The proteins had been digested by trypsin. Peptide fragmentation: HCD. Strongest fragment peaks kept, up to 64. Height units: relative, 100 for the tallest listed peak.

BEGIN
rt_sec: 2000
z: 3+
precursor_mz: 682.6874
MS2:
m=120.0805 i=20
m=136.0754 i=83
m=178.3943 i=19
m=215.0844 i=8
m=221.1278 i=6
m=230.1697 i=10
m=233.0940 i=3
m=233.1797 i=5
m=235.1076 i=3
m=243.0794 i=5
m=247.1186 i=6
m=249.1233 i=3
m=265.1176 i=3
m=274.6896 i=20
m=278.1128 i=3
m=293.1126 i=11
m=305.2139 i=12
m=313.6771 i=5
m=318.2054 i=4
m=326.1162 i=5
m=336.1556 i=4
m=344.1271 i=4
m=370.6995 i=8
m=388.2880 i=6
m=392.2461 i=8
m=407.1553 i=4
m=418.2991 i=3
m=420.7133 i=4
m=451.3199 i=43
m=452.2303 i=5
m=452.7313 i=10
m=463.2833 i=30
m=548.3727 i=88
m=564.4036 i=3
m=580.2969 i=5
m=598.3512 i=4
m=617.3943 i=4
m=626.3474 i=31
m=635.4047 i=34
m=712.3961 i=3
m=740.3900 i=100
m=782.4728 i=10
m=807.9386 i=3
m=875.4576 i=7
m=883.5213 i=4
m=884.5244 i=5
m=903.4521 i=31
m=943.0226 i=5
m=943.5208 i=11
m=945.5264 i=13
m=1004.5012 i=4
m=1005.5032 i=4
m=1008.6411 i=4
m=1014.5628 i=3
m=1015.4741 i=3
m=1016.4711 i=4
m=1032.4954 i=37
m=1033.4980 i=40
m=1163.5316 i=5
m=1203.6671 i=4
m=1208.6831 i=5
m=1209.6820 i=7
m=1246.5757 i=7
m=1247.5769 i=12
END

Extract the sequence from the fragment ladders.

Precursor at m/z 682.6874 and 3+, hence neutral mass 2045.040 Da.

y ladder as read from the C-terminus, with water plus a proton (19.018) as the base:
y1 451.3199: +432.3021 = K(+304.21)
y2 548.3727: +97.0528 = P
y3 635.4047: +87.0320 = S
y4 782.4728: +147.0681 = F
y5 883.5213: +101.0485 = T
y6 1014.5628: +131.0415 = M
From the last y ion to the intact peptide (MH+): 1031.48 = a gap (residues unknown)

b ions: N-terminus first, starting mass one proton (1.007):
b1 392.2461: +391.2388 = S with the terminal +304.21
b2 463.2833: +71.0372 = A
b3 626.3474: +163.0641 = Y
b4 740.3900: +114.0426 = N
b5 903.4521: +163.0621 = Y
b6 1032.4954: +129.0433 = E
b7 1163.5316: +131.0362 = M

Sequence matched: (+304.21)-SAYNYEMTFSPK(+304.21) (theoretical mass 2045.043 Da).

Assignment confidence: almost certain, 99%
Labelled peaks: 120.0805 Imm-F | 136.0754 Imm-Y | 215.0844 int MT-H2O | 221.1278 int TF-CO | 233.0940 int MT | 235.1076 int AY | 249.1233 int TF | 265.1176 int YE-CO | 274.6896 y2++ | 278.1128 int YN | 293.1126 int YE | 305.2139 tag ion | 318.2054 y3++ | 336.1556 int TFS | 392.2461 b1+ | 407.1553 int NYE | 451.3199 y1+ | 463.2833 b2+ | 548.3727 y2+ | 598.3512 a3+ | 617.3943 y3-H2O+ | 626.3474 b3+ | 635.4047 y3+ | 712.3961 a4+ | 740.3900 b4+ | 782.4728 y4+ | 875.4576 a5+ | 883.5213 y5+ | 903.4521 b5+ | 1004.5012 a6+ | 1005.5032 a6+ iso1 | 1014.5628 y6+ | 1015.4741 b6-NH3+ | 1032.4954 b6+ | 1033.4980 b6+ iso1 | 1163.5316 b7+ | 1246.5757 b8-H2O+